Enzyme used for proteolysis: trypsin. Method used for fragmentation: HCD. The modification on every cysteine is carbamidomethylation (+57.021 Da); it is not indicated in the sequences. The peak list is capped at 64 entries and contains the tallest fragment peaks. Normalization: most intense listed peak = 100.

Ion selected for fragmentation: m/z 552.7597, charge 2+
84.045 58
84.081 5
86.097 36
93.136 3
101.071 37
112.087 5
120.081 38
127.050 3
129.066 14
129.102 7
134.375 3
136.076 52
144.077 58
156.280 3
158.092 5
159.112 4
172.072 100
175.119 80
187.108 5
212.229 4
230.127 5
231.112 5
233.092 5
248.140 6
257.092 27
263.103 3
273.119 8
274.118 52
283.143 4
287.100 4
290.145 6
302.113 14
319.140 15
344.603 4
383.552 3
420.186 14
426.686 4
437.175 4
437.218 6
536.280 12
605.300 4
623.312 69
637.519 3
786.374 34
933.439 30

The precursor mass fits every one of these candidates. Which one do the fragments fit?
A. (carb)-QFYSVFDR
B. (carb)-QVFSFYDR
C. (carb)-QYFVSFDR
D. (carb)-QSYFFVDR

A, which is (carb)-QFYSVFDR. Count the b and y ions that match: 9 for A, 4 for B, 6 for C and 5 for D.

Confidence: near certain, 99%
Fragment ions: 84.045 (imm Q-NH3), 101.071 (imm Q), 112.087 (imm R-NH3), 120.081 (imm F), 136.076 (imm Y), 144.077 (a1), 158.092 (y1-NH3), 159.112 (int(SV-CO)), 172.072 (b1), 175.119 (y1), 187.108 (int(SV)), 263.103 (int(FD)), 273.119 (y2-NH3), 290.145 (y2), 302.113 (b2-NH3), 319.140 (b2), 420.186 (y3-NH3), 437.218 (y3), 536.280 (y4), 605.300 (y5-H2O), 623.312 (y5), 786.374 (y6), 933.439 (y7)